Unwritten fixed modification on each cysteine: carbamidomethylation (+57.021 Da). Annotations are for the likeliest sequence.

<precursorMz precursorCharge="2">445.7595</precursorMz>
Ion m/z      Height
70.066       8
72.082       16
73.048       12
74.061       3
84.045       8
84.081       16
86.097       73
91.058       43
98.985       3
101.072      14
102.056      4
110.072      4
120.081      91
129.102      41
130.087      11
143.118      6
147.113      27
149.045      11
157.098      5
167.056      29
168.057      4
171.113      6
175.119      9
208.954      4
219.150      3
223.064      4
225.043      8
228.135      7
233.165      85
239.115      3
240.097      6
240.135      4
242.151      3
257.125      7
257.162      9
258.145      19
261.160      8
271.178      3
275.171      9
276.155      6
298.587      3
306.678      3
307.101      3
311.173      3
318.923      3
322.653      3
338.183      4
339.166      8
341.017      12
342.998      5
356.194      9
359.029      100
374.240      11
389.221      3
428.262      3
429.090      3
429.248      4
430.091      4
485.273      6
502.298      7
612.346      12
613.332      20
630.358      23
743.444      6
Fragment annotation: {"y1": 147.113, "y2": 275.171, "y3": 374.240, "y4": 502.298, "y5": 630.358, "y6": 743.444, "b2": 261.160, "b3": 389.221, "y1-H2O": 129.102, "y1-NH3": 130.087, "y2-H2O": 257.162, "y2-NH3": 258.145, "y4-NH3": 485.273, "y5-NH3": 613.332, "a2": 233.165, "QV internal": 228.135, "IQ internal": 242.151, "QQ internal": 257.125, "QQV internal": 356.194, "Imm-V": 72.082, "Imm-Q-NH3": 84.045, "Imm-K-NH3": 84.081, "Imm-L/I": 86.097, "Imm-Q": 101.072, "Imm-F": 120.081}
Possible identities:
#1 FIQQVQK | fairly confident
Mods: none
Formula: C41H67N11O11
Monoisotopic mass: 889.5022 Da
Error: +2.6 ppm
Observed mass: 889.504 Da
Stretches of unproven order: none

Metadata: Origin (species): Drosophila melanogaster. Proteins were cut into peptides with trypsin. Acquired on Q Exactive.